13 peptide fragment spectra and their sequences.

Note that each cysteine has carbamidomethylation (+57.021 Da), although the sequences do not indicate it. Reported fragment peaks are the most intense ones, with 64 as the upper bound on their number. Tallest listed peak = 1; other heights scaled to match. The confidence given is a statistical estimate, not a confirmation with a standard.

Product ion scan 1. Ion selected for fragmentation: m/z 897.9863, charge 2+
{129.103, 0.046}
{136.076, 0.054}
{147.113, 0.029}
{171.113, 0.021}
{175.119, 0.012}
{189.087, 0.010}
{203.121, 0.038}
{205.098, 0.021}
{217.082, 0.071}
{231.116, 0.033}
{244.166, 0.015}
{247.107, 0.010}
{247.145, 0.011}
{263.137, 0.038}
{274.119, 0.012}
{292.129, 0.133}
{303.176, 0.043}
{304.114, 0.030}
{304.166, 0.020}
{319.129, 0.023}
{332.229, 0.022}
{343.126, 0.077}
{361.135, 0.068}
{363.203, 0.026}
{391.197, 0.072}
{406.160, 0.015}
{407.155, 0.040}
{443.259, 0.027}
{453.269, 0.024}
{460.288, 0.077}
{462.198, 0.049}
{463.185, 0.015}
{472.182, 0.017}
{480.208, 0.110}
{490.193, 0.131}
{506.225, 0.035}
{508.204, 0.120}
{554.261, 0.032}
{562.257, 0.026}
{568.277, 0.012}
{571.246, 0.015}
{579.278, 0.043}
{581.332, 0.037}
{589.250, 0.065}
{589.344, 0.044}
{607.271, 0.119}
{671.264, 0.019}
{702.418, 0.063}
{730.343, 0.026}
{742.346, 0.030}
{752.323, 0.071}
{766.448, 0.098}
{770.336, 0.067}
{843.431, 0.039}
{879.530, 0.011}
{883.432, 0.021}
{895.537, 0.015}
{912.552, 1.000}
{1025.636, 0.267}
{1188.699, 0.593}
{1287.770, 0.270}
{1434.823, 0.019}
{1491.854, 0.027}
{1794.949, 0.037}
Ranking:
* TDSGFVYIPLLEQGKK (prob. 99%)
Fragment assignments:
- y1-H2O, 129.10
- Imm-Y, 136.08
- y1, 147.11
- a2, 189.09
- int. GF, 205.10
- b2, 217.08
- int. FV, 247.15
- int. VY, 263.14
- int. SGF-H2O, 274.12
- int. SGF, 292.13
- b3, 304.11
- int. GFV, 304.17
- y3, 332.23
- b4-H2O, 343.13
- b4, 361.14
- int. SGFV, 391.20
- int. DSGF, 407.16
- y4-NH3, 443.26
- int. PLLE, 453.27
- y4, 460.29
- a5, 480.21
- b5-H2O, 490.19
- b5, 508.20
- a6, 579.28
- int. PLLEQ, 581.33
- b6, 607.27
- y6, 702.42
- a7, 742.35
- b7-H2O, 752.32
- b7, 770.34
- y8, 912.55
- y9, 1025.64
- y10, 1188.70
- y11, 1287.77
- y13, 1491.85

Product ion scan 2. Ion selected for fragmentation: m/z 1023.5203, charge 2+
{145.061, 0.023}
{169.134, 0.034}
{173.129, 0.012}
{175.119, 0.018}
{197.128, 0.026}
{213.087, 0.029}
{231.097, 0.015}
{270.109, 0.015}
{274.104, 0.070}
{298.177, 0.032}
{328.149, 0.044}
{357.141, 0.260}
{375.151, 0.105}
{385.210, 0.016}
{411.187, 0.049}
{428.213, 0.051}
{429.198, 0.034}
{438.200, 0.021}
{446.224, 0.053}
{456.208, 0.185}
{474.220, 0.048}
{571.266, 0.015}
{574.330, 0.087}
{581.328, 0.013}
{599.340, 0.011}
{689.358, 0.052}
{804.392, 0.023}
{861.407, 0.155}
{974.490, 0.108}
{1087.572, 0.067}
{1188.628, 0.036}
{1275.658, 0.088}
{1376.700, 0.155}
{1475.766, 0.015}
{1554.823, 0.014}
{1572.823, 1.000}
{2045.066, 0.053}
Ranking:
* SGETVPVTSTLLGDDTGQIR (prob. 99%)
Fragment assignments:
- b2, 145.06
- int. VP-CO, 169.13
- y1, 175.12
- int. VP, 197.13
- int. ET-H2O, 213.09
- int. ET, 231.10
- b3, 274.10
- int. TVP, 298.18
- b4-H2O, 357.14
- b4, 375.15
- int. PVTS, 385.21
- a5, 446.22
- b5-H2O, 456.21
- b5, 474.22
- b6, 571.27
- y5, 574.33
- int. PVTSTL, 599.34
- y6, 689.36
- y7, 804.39
- y8, 861.41
- y9, 974.49
- y10, 1087.57
- y11, 1188.63
- y12, 1275.66
- y13, 1376.70
- y14, 1475.77
- y15-H2O, 1554.82
- y15, 1572.82

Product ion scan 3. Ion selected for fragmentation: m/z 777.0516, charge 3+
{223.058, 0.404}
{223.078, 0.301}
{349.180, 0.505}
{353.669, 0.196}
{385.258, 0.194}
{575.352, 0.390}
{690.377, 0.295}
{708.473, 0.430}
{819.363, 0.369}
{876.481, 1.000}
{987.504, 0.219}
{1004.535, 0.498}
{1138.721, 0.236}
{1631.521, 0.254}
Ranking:
* VPMEFSQYTLEQVSDILSSR (prob. 90%)
Fragment assignments:
- y3, 349.18
- y5, 575.35
- y6, 690.38
- b7, 819.36
- y8, 876.48
- y9-NH3, 987.50
- y9, 1004.54

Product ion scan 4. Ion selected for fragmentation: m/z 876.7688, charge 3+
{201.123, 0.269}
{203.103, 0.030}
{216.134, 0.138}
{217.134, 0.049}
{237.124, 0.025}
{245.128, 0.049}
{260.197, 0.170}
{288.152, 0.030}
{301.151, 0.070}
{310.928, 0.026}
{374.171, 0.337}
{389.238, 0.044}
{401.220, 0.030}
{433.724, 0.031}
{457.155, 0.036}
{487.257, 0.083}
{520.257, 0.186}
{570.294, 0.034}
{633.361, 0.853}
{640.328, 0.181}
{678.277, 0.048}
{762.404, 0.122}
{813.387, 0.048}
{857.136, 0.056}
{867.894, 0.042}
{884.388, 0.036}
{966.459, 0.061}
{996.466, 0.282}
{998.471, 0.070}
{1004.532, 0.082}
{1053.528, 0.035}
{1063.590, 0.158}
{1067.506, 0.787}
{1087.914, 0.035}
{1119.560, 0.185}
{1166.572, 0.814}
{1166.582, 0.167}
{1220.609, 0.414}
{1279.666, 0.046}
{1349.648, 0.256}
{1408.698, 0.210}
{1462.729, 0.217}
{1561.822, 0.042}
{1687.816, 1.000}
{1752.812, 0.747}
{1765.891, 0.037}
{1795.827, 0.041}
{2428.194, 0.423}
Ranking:
* SISWNDRHAVIETDELEPFEIK (prob. 99%)
Fragment assignments:
- b2, 201.12
- int. PF-CO, 217.13
- int. PF, 245.13
- y2, 260.20
- b3, 288.15
- int. EPF, 374.17
- y3, 389.24
- int. LEPF, 487.26
- y5, 633.36
- b11²⁺, 640.33
- y6, 762.40
- b8, 996.47
- b17²⁺, 998.47
- y8, 1004.53
- b9, 1067.51
- y9, 1119.56
- b10, 1166.57
- y10, 1220.61
- b11, 1279.67
- y11, 1349.65
- b12, 1408.70
- y12, 1462.73
- y13, 1561.82
- y20, 2428.19

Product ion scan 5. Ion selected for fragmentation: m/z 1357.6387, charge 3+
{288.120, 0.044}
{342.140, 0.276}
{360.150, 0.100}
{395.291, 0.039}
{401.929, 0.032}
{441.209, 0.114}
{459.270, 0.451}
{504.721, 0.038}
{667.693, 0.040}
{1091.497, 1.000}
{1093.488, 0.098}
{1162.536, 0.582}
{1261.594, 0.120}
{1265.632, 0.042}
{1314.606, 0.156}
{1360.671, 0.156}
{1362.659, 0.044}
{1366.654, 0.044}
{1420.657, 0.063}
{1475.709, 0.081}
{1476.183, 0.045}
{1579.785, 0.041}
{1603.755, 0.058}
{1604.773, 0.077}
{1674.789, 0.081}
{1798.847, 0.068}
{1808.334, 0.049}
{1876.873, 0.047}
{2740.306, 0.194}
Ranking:
* NSGTVDNDSTLQVLAEISQSHAEAGADVVAPSAMMDGQVR (prob. 90%)
Fragment assignments:
- b4-H2O, 342.14
- b4, 360.15
- b5-H2O, 441.21
- y4, 459.27
- y10, 1091.50
- y11, 1162.54
- y12, 1261.59
- y13, 1360.67
- y14, 1475.71
- y16, 1603.76
- y17, 1674.79
- y27, 2740.31

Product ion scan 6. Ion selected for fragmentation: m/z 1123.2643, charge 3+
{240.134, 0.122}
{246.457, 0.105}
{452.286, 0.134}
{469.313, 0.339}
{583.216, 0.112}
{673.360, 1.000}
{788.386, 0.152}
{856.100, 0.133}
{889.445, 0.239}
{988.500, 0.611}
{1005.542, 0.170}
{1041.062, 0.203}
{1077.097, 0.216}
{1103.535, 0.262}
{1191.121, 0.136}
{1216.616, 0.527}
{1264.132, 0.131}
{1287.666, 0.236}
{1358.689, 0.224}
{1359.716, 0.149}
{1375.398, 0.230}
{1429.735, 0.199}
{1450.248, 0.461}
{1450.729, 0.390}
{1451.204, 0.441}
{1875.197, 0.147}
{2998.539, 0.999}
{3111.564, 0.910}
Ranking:
* KQLVAECSAIDRILNGGLAAALDVTDLGAGEAR (prob. 90%)
Fragment assignments:
- b2-NH3, 240.13
- b4-NH3, 452.29
- b4, 469.31
- y7, 673.36
- y8, 788.39
- y9, 889.45
- y10, 988.50
- b19²⁺, 1005.54
- b20²⁺, 1041.06
- y22²⁺, 1077.10
- y11, 1103.54
- y24²⁺, 1191.12
- y12, 1216.62
- y13, 1287.67
- y14, 1358.69
- y15, 1429.74
- y29²⁺, 1450.25
- y30, 2998.54
- y31, 3111.56

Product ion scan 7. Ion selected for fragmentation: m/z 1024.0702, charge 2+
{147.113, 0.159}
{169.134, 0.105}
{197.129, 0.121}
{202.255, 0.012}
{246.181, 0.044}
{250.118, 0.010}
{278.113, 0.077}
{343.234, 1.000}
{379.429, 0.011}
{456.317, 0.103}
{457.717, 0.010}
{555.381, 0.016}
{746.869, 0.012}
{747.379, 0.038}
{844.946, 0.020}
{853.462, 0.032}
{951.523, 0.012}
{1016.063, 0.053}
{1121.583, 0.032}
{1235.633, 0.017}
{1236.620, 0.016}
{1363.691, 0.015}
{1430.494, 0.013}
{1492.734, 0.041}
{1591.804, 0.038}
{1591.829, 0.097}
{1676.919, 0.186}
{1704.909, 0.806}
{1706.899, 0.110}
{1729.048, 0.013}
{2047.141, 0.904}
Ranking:
* YNANIFRLENKEVIPVK (prob. 99%)
Fragment assignments:
- y1, 147.11
- int. PV-CO, 169.13
- int. PV, 197.13
- y2, 246.18
- a2, 250.12
- b2, 278.11
- y3, 343.23
- y4, 456.32
- y5, 555.38
- b12²⁺, 746.87
- b9, 1121.58
- b10, 1235.63
- b11, 1363.69
- b12, 1492.73
- b13, 1591.83
- a14, 1676.92
- b14, 1704.91
- prec, 2047.14

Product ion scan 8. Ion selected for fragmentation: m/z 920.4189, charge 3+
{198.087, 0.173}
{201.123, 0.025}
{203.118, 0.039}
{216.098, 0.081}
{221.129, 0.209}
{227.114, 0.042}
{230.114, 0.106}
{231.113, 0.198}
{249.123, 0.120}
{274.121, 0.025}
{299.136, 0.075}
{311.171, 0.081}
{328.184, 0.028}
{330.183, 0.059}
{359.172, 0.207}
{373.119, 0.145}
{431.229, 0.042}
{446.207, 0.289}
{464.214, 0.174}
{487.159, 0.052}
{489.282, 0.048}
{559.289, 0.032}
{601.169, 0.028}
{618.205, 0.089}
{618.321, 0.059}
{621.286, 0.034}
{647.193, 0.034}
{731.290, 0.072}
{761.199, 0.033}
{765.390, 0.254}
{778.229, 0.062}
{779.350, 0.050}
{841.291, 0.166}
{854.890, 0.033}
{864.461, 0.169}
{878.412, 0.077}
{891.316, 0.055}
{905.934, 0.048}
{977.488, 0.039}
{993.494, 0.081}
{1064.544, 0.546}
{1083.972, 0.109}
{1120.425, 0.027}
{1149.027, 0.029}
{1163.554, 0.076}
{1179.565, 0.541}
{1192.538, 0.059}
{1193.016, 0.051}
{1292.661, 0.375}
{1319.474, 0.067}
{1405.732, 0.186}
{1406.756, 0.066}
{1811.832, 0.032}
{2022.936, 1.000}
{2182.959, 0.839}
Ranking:
* FTQSICPDCNMILDAEVFEREGK (prob. 99%)
Fragment assignments:
- int. QS-H2O, 198.09
- int. SI, 201.12
- int. QS, 216.10
- a2, 221.13
- int. TQ, 230.11
- b2-H2O, 231.11
- b2, 249.12
- int. IC, 274.12
- b3-H2O, 359.17
- int. CPD, 373.12
- b4-H2O, 446.21
- b4, 464.21
- int. PDCN, 487.16
- y4, 489.28
- b5-H2O, 559.29
- int. PDCNM, 618.21
- y5, 618.32
- int. PDCNMI, 731.29
- y6, 765.39
- y7, 864.46
- y15²⁺, 905.93
- y8, 993.49
- y9, 1064.54
- y10, 1179.57
- y11, 1292.66
- y12, 1405.73
- y17, 2022.94
- y18, 2182.96

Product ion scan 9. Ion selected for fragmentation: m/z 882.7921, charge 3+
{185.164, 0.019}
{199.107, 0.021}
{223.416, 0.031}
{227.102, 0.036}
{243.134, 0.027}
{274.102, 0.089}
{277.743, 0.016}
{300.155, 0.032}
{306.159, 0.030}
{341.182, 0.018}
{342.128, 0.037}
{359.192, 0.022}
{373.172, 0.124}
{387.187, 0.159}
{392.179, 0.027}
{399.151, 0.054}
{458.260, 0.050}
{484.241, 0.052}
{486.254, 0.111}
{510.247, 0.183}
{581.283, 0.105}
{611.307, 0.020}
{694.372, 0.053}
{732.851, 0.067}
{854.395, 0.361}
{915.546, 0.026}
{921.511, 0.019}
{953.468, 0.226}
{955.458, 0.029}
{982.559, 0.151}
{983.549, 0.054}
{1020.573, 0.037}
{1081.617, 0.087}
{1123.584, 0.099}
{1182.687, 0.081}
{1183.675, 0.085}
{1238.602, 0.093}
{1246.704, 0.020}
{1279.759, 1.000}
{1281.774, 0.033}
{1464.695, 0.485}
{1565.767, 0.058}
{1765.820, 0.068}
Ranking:
* KLVAALEEAGVTPEDGLVCLAGFMR (prob. 90%)
Fragment assignments:
- int. TP, 199.11
- int. PE, 227.10
- int. LE, 243.13
- y2, 306.16
- int. PED, 342.13
- int. PEDG, 399.15
- y4, 510.25
- y5, 581.28
- int. PEDGLV, 611.31
- y6, 694.37
- y13²⁺, 732.85
- y7, 854.40
- y8, 953.47
- b10, 982.56
- b11, 1081.62
- y10, 1123.58
- b12, 1182.69
- y11, 1238.60
- y13, 1464.70
- y14, 1565.77

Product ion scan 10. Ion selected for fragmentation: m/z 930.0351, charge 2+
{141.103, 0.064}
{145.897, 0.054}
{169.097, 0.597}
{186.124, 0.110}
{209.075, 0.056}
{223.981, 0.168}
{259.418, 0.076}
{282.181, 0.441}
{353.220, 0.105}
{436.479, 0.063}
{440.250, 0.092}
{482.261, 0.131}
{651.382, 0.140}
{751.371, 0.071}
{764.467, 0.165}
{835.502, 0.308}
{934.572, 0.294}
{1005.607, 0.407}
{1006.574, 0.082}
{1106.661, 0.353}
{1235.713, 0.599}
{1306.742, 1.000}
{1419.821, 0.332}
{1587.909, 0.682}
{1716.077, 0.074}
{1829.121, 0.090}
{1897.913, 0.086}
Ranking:
* TGIPALAETAVALSLIYR (prob. 99%)
Fragment assignments:
- int. PA-CO, 141.10
- int. PA, 169.10
- int. IPA, 282.18
- int. PALA, 353.22
- b5, 440.25
- int. PALAE, 482.26
- y5, 651.38
- y6, 764.47
- y7, 835.50
- y8, 934.57
- y9, 1005.61
- y10, 1106.66
- y12, 1306.74
- y13, 1419.82
- y15, 1587.91

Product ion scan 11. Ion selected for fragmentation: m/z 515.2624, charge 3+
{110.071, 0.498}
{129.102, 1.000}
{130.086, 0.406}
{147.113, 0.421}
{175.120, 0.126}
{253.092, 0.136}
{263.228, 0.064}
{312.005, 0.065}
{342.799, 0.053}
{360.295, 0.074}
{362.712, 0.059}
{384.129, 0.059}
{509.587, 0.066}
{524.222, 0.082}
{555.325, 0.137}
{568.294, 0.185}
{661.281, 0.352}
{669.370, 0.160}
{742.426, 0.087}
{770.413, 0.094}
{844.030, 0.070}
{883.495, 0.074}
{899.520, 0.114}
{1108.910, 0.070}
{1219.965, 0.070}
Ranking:
* GRVIENTLHDMMK (prob. 99%)
Fragment assignments:
- Imm-H, 110.07
- y1-H2O, 129.10
- y1-NH3, 130.09
- y1, 147.11
- int. HD, 253.09
- prec-NH3³⁺, 509.59
- y4, 524.22
- b5, 555.33
- b10²⁺, 568.29
- y5, 661.28
- b6, 669.37
- a7, 742.43
- b7, 770.41
- b8, 883.50

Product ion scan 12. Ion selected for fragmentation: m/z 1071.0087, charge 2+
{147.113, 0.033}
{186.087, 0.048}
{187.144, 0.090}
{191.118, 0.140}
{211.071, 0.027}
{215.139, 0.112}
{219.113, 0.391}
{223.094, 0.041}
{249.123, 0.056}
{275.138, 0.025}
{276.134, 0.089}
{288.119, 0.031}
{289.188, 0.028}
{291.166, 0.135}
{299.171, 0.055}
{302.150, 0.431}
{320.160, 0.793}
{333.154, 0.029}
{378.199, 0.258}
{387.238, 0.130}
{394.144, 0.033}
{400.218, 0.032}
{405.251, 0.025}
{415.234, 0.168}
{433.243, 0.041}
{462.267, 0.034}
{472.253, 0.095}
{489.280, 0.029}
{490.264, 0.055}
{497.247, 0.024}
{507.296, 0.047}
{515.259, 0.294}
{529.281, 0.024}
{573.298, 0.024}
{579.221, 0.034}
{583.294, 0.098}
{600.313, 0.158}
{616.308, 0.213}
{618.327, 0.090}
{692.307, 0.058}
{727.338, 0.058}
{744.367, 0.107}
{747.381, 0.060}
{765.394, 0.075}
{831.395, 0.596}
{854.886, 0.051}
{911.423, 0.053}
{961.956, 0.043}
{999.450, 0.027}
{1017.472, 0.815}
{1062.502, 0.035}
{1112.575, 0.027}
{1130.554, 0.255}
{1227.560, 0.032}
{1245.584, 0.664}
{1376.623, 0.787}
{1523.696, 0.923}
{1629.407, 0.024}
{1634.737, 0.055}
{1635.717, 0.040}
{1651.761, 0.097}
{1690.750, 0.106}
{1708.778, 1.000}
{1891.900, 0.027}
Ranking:
* AFTLGQFMDIWSQTHSGSK (prob. 99%)
Fragment assignments:
- y1, 147.11
- int. GQ, 186.09
- int. TL-CO, 187.14
- a2, 191.12
- int. TL, 215.14
- b2, 219.11
- int. FT, 249.12
- int. QF, 276.13
- y3, 291.17
- int. LGQ, 299.17
- b3-H2O, 302.15
- b3, 320.16
- int. GQF, 333.15
- y4, 378.20
- int. FMD, 394.14
- int. TLGQ, 400.22
- a4, 405.25
- b4-H2O, 415.23
- b4, 433.24
- b5-H2O, 472.25
- b5, 490.26
- y5-H2O, 497.25
- y5, 515.26
- b6-H2O, 600.31
- y6, 616.31
- b6, 618.33
- y7-NH3, 727.34
- y7, 744.37
- b7-H2O, 747.38
- b7, 765.39
- y8, 831.40
- y15²⁺, 854.89
- y16²⁺, 911.42
- y17²⁺, 961.96
- y9-H2O, 999.45
- y9, 1017.47
- prec-NH3²⁺, 1062.50
- y10, 1130.55
- y11-H2O, 1227.56
- y11, 1245.58
- y12, 1376.62
- y13, 1523.70
- y14-NH3, 1634.74
- y14, 1651.76
- y15-H2O, 1690.75
- y15, 1708.78

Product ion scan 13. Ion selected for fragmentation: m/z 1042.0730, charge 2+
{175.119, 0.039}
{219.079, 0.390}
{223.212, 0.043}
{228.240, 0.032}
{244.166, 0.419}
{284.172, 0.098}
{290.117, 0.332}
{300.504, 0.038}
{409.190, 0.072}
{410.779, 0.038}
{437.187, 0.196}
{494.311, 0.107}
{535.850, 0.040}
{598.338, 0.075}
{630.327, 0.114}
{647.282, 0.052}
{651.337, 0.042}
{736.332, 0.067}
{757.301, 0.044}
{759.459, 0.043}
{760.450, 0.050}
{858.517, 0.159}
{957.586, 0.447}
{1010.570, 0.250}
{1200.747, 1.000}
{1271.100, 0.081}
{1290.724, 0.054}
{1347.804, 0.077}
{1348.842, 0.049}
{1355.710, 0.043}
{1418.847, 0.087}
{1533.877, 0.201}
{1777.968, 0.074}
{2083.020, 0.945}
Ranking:
* AM[Oxidation]AFLDAFPLAAGHVLVVPK (prob. 90%)
Fragment assignments:
- b2, 219.08
- y2, 244.17
- b3, 290.12
- a4, 409.19
- b4, 437.19
- b6-H2O, 647.28
- b7, 736.33
- y12, 1200.75
- y13, 1347.80
- y14, 1418.85
- y15, 1533.88

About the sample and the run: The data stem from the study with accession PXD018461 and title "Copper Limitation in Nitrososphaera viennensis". Organism of origin: Nitrososphaera viennensis EN76. The study examines how the soil ammonia-oxidizing archaeon Nitrososphaera viennensis responds to copper limitation induced by the chelator TETA. Transcriptomics compared copper-limited and copper-replete cultures. Proteomics covered only two copper-limited cultures harvested on day 13, with no control proteomes. The digesting enzyme was trypsin. The mass spectrometer used for acquisition was Q Exactive Plus. Where isotope peaks gave a fragment's charge, it was converted to its singly charged m/z.